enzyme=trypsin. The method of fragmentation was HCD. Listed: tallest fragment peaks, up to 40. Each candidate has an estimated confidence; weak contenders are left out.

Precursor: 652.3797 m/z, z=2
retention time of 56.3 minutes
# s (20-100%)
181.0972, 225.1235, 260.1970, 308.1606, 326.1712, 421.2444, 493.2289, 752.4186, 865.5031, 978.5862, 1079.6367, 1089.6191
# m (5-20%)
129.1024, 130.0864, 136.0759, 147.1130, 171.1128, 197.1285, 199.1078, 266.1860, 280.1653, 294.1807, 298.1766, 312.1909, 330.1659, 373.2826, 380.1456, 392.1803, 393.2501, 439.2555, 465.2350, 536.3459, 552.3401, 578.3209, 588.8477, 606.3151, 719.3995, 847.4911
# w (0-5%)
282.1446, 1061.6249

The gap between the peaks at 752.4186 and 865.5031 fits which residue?
Peak-to-peak difference 113.0845; matches leucine or isoleucine (L/I), residue mass 113.0841.

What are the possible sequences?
{"[Acetyl]-VPSLLTDYILK": "almost certain, 99%"}

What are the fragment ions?
129.10: y1-H2O, 130.09: y1-NH3, 136.08: imm Y, 147.11: y1, 260.20: y2, 298.18: a3, 308.16: b3-H2O, 326.17: b3, 330.17: LTD internal, 373.28: y3, 380.15: TDY internal, 392.18: DYI internal, 421.24: b4-H2O, 439.26: b4, 493.23: LTDY internal, 536.35: y4, 552.34: b5, 752.42: y6, 847.49: y7-H2O, 865.50: y7, 978.59: y8

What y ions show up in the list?
y1, y2, y3, y4, y6, y7 and y8.

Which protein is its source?
Fasciculation and elongation protein zeta-2 (FEZ2, Q9UHY8), residues 338 to 348.

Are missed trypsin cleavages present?
Count: 0.